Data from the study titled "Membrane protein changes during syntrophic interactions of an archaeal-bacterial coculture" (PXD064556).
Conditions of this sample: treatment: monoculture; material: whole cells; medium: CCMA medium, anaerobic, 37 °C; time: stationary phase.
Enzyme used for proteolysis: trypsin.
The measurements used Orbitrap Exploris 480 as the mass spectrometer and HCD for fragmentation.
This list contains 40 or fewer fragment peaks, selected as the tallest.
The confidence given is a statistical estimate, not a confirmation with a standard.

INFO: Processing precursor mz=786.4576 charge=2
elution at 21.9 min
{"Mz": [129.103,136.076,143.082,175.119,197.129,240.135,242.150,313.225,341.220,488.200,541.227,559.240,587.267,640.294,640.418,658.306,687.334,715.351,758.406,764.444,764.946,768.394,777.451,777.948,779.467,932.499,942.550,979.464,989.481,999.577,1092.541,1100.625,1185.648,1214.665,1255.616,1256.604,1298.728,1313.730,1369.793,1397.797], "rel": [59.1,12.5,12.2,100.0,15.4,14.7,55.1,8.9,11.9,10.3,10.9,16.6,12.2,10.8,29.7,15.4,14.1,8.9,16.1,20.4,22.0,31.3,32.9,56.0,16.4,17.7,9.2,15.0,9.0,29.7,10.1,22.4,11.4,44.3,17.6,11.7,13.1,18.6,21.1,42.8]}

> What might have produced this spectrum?
- AAVVNTGYRGPVLVR (0.99)

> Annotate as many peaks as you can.
imm. Y	136.08
b2	143.08
y1	175.12
internal PV	197.13
b3	242.15
a4	313.23
b4	341.22
y6	640.42
precursor-H2O++	777.45
precursor-NH3++	777.95
b9	932.50
y8-NH3	942.55
y9-NH3	999.58
y10-NH3	1100.63
b12	1185.65
y11-NH3	1214.67
b13	1298.73
y12-NH3	1313.73
b14	1397.80